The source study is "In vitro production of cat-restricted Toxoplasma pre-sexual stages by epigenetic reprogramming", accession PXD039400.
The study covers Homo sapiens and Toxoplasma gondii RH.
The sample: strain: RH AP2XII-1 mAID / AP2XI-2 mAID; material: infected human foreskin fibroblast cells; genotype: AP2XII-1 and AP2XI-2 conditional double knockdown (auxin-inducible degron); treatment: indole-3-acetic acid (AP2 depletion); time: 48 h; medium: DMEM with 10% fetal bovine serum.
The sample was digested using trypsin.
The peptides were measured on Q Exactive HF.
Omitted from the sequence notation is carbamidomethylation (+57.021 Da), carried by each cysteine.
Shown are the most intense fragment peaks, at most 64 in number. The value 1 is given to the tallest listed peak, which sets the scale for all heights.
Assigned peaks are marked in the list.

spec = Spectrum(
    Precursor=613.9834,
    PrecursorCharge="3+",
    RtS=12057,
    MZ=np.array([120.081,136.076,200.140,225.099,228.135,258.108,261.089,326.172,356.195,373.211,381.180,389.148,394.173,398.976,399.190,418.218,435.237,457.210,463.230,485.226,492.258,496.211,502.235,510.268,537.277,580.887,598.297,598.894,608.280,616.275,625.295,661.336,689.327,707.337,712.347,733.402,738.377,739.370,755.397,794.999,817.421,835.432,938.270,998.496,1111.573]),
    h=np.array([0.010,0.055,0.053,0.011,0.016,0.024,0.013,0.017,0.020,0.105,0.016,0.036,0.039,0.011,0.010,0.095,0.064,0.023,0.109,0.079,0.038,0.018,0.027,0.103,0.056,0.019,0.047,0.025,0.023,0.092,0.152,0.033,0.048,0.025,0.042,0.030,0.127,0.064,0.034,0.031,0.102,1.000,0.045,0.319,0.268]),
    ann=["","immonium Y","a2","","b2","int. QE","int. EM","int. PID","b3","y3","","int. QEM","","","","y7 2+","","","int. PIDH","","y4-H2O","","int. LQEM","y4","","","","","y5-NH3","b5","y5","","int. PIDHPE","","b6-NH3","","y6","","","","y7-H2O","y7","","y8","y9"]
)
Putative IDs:
1. NLQEMILYPIDHPEK 0.99
Chemical formula: C83H130N20O25S
Precursor mass error: +2.6 ppm
Matched intensity: 81%
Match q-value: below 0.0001
Neutral mass: 1838.928 Da
Order not fixed by the main ion series: N1-L2, E4-M5, P13-K15